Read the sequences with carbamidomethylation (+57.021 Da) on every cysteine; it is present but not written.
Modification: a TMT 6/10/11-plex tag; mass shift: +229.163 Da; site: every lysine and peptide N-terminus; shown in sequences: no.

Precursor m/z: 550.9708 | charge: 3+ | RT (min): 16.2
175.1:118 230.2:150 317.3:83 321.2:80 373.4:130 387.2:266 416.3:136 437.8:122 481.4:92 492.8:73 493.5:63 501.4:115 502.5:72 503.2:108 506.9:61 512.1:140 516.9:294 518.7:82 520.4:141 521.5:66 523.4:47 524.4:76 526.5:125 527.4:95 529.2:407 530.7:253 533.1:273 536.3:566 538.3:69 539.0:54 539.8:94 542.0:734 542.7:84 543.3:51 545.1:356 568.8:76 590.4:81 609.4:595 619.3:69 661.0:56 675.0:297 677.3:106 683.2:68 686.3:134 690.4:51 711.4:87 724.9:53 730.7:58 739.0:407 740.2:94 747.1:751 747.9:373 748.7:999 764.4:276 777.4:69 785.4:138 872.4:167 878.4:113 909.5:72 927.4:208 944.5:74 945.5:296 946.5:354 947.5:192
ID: KGETSAANMQR - 0.99
Error: -1.2 ppm
Bonds covered: 8 of 10
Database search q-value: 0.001
From protein: DNA ligase (Lig1, Q3U4X8)
Protein positions: 9-19
Precursor neutral mass: 1649.891 Da
Residues the ladder does not order: G2-E3, A7-N8
Fragment assignments: y1 (175.1); b3++ (387.2); y3-H2O (416.3); b4++ (437.8); b5++ (481.4); b6++ (516.9); y10++ (533.1); b7-H2O++ (543.3); precursor-H2O+++ (545.1); b8++ (609.4); y5 (619.3); b9++ (675.0); y6 (690.4); b10++ (739.0); y7 (777.4); y8 (878.4)

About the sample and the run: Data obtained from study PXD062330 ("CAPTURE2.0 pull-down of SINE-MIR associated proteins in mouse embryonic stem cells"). The analysed material came from Mus musculus. Recorded for this sample: strain: embryonic stem cells; material: cells; extract: CAPTURE2.0 biotin pull-down (biotinylated dCas9 with MIR-targeting sgRNAs). Digestion was done with trypsin. Spectra were acquired by CID fragmentation; the instrument was Orbitrap Eclipse. Expect fragment mass errors of up to 0.5 m/z.